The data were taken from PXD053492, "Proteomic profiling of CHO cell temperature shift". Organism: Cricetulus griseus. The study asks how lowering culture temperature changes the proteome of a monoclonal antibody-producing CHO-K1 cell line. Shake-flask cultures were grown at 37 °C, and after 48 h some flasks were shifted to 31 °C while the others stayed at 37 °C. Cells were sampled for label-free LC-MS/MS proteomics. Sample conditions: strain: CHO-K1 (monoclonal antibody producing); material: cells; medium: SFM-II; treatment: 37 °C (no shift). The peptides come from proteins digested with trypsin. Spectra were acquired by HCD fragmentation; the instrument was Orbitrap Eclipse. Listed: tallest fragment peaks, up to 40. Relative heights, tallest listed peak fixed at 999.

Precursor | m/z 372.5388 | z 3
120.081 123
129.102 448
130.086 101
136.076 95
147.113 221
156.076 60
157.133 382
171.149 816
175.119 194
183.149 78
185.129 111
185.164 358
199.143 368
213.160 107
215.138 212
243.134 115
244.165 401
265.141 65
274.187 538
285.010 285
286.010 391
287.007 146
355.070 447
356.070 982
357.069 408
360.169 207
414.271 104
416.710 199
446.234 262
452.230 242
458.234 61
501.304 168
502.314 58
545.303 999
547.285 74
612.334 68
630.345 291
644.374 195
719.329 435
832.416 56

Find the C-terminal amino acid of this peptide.
R, arginine.

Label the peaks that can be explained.
ion	m/z
y1 +R	175.119
y4 +EKD	547.285
y6 +GD	719.329
y6^2	360.169
y7 +I	832.416
y7^2	416.710
y8^2 +A	452.230
b2 +VL	213.160
y4-H2O^2	265.141
a2	185.164

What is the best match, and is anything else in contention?
1. VLAIGDEKDR: 99%

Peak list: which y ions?
y1, y4, y6, y7 and y8.

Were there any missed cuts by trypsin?
Count: 1. Location: after K8.